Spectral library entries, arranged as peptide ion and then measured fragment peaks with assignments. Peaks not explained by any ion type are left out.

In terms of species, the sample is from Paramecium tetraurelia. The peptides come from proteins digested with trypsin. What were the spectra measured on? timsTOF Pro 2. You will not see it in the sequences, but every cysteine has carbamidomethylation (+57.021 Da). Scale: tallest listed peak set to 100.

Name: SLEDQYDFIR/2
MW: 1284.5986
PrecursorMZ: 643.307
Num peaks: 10
120.080 9 imm F
173.128 100 a2
175.119 8 y1
201.122 27 b2
435.269 11 y3
550.291 11 y4
713.354 15 y5
841.415 34 y6
956.444 54 y7
1085.474 46 y8
Confidence: 99%

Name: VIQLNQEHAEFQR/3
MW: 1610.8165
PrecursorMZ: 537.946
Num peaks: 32
120.080 5 imm F
175.119 11 y1
185.164 84 a2
200.139 28 int. LN-CO
214.154 11 int. IQ-CO
228.134 10 int. LN
242.149 15 int. IQ
243.107 4 int. NQ
258.109 2 int. QE
303.175 2 y2
341.217 5 b3
356.192 6 int. QLN
372.154 2 int. NQE
450.247 16 y3
513.739 2 y8-H2O(2+)
514.232 8 y8-NH3(2+)
522.746 2 y8(2+)
579.291 15 y4
627.798 2 y10-NH3(2+)
650.324 39 y5
691.333 20 y11-H2O(2+)
700.335 9 y11(2+)
756.880 6 y12(2+)
787.382 61 y6
898.416 2 y7-H2O
916.424 31 y7
1027.462 2 y8-NH3
1044.481 16 y8
1141.501 10 y9-NH3
1158.525 55 y9
1381.663 2 y11-H2O
1382.643 100 y11-NH3
Confidence: 99%

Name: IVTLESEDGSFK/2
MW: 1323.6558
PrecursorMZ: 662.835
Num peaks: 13
120.081 10 imm F
129.102 39 y1-H2O
147.113 23 y1
185.164 73 a2
187.143 26 int. TL-CO
213.159 35 b2
215.139 9 int. TL
296.194 8 b3-H2O
438.231 9 y4
769.341 15 y7
898.374 58 y8
1011.456 13 y9
1112.511 100 y10
Confidence: 99%